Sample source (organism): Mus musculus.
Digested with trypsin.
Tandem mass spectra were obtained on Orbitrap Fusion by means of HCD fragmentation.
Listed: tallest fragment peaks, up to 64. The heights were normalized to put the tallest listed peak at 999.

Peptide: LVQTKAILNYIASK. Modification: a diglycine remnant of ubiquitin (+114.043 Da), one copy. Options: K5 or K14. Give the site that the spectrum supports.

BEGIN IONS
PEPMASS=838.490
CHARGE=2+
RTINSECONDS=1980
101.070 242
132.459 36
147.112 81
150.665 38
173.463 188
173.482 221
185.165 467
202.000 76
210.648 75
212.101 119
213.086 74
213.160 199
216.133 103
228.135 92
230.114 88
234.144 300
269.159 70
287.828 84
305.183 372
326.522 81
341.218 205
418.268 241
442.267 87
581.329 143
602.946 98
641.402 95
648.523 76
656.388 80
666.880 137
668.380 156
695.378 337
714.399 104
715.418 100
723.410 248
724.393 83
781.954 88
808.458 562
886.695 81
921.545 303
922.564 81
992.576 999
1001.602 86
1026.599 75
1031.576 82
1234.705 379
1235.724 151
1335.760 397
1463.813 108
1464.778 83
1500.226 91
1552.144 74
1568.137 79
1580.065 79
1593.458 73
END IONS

Evidence: y3 at 305.183, y7 at 808.458 and y9 at 992.576. Fits K5. Does not fit K14. Site = K5; peptide = LVQTK(gg)AILNYIASK.

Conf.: 99%
Peak identities: Imm-Q at 101.070, y1 at 147.112, a2 at 185.165, int(QT-H2O) at 212.101, b2 at 213.160, y2-H2O at 216.133, int(VQ) at 228.135, int(QT) at 230.114, y2 at 234.144, y3 at 305.183, b3 at 341.218, y4 at 418.268, b4 at 442.267, y5 at 581.329, y11^2 at 668.380, y6 at 695.378, y12-H2O^2 at 723.410, y13^2 at 781.954, y7 at 808.458, y8 at 921.545, y9 at 992.576, y10 at 1234.705, y11 at 1335.760, y12 at 1463.813